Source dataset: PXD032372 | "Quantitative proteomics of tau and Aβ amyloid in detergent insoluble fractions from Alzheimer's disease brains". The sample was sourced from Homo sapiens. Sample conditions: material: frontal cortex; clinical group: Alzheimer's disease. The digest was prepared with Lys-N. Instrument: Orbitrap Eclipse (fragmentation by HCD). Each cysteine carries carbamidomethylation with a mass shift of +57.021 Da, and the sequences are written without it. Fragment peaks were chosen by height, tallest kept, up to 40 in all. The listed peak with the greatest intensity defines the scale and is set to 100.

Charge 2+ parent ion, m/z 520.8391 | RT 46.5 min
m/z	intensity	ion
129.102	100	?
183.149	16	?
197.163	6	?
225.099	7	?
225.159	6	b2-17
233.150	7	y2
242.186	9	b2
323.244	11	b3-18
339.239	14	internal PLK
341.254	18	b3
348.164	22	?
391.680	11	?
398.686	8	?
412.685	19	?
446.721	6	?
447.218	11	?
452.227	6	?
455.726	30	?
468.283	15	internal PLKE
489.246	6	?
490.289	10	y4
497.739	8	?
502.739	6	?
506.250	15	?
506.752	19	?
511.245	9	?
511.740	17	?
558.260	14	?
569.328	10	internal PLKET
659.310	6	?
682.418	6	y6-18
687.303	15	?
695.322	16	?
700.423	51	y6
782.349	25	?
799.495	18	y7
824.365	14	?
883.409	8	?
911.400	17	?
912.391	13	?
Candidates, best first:
1. KLVPLKETI	0.99
Modified residues: none; Calculated monoisotopic mass: 1039.6641 Da; Precursor error: -0.5 ppm; Protein: ATP synthase F(1) complex subunit beta, mitochondrial (ATP5F1B, P06576); Protein positions: 480-488; Residues the ladder does not order: K1-L2, P4-L5, K6-E7, T8-I9